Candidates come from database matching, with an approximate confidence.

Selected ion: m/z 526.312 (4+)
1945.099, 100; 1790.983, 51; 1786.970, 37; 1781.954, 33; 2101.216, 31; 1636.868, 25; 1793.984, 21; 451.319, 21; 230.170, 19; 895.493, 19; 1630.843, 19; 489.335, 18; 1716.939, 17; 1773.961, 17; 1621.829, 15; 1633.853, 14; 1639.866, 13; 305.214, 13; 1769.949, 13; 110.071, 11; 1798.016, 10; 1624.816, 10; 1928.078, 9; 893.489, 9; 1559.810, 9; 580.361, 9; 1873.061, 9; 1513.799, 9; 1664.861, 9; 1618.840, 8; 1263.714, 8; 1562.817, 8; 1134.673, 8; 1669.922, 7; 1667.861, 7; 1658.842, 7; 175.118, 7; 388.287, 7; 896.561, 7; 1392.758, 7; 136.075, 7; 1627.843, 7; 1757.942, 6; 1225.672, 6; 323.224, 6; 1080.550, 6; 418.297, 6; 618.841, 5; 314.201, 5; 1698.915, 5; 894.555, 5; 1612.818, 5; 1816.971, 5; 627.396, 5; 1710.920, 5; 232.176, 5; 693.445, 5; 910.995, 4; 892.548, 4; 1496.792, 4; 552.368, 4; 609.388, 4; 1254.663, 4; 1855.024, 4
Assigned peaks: 451.319 [y1 +K[TMTpro]] | 580.361 [y2 +E] | 693.445 [y3 +I] | 618.841 [y7(2+)] | 1134.673 [b4-NH3] | 1263.714 [b5-NH3] | 1392.758 [b6-NH3] | 305.214 [cleaved tag]
Best hit: [TMTpro]-K[TMTpro]EEREEIEK[TMTpro]
P(correct): 0.90
Molecular formula: C73[13C]21H159N17[15N]6O29; Theoretical neutral mass: 2101.2201 Da; Intensity explained: 10%; Bonds covered: 4 of 8; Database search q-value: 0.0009; From protein: LIM domain only 7 (Lmo7, A0AAQ4VMW3); Protein's organism: Mus musculus; Order taken from the database: K1-E2, E3-E6

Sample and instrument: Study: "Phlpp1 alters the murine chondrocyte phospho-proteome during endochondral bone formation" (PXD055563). The sample was obtained from Mus musculus. Experimental condition: material: chondrocytes; extract: total protein (unenriched); fraction: 11. For digestion, trypsin was used. Which instrument? Orbitrap Fusion Lumos.